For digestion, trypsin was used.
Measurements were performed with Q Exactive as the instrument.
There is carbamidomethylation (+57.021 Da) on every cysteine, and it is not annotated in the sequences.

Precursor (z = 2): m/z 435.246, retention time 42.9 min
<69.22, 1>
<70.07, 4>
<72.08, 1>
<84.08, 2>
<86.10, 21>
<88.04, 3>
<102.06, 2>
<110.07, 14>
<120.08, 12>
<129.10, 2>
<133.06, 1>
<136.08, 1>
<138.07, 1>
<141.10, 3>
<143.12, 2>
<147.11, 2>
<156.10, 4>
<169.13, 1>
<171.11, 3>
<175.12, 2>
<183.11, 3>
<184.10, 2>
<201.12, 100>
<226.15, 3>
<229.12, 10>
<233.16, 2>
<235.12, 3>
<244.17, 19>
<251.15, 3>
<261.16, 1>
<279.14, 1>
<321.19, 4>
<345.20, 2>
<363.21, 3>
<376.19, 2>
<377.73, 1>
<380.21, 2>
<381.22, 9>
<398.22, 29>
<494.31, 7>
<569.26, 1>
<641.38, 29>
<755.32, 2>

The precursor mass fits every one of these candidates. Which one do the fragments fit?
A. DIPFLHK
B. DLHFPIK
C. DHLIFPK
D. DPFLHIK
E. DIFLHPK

It is E, DIFLHPK. b and y ions matched: 5 for A, 5 for B, 3 for C, 2 for D and 9 for E.

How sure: 0.99
Ion assignments:
  147.11 y1
  244.17 y2
  381.22 y3
  494.31 y4
  641.38 y5
  321.19 y5^2+
  377.73 y6^2+
  229.12 b2
  376.19 b3
  129.10 y1-H2O
  226.15 y2-H2O
  363.21 y3-H2O
  88.04 a1
  201.12 a2
  233.16 internal IF-CO
  235.12 internal HP
  251.15 internal LH
  261.16 internal IF
  398.22 internal FLH
  70.07 P immonium
  84.08 K-NH3 immonium
  86.10 L/I immonium
  110.07 H immonium
  120.08 F immonium